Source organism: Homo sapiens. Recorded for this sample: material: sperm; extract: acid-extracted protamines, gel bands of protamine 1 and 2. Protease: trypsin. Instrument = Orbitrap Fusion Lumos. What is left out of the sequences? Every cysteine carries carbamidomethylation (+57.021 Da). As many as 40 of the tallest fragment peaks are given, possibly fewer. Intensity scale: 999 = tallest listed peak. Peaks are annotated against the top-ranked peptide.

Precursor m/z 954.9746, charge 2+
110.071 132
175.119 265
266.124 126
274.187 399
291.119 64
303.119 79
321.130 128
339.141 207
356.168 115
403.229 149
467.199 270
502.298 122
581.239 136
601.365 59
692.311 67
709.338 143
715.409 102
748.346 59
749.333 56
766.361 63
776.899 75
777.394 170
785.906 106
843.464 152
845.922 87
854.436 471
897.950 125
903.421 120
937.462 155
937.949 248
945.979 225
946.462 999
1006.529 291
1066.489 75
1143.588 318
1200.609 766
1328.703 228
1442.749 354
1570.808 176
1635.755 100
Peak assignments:
175.119	y1
274.187	y2
403.229	y3
502.298	y4
601.365	y5
715.409	y6
843.464	y7
1006.529	y8
1143.588	y9
1200.609	y10
1328.703	y11
1442.749	y12
1570.808	y13
785.906	y13++
854.436	y14++
897.950	y15++
339.141	b3
467.199	b4
581.239	b5
709.338	b6
766.361	b7
903.421	b8
1066.489	b9
1635.755	b14
776.899	y13-H2O++
777.394	y13-NH3++
845.922	y14-NH3++
321.130	b3-H2O
692.311	b6-NH3
748.346	b7-H2O
749.333	b7-NH3
946.462	parent-NH3++
266.124	int(HQ)
110.071	H immonium
Suggested sequence: NSHQNKGHYQNVVEVR - 99%
PTMs: none
Explained intensity: 89%
Bond coverage: 15 of 15
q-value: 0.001
Protein: Semenogelin-1 (SEMG1, P04279)
Protein positions: 212-227
Neutral mass: 1907.935 Da
Residues the ladder does not order: none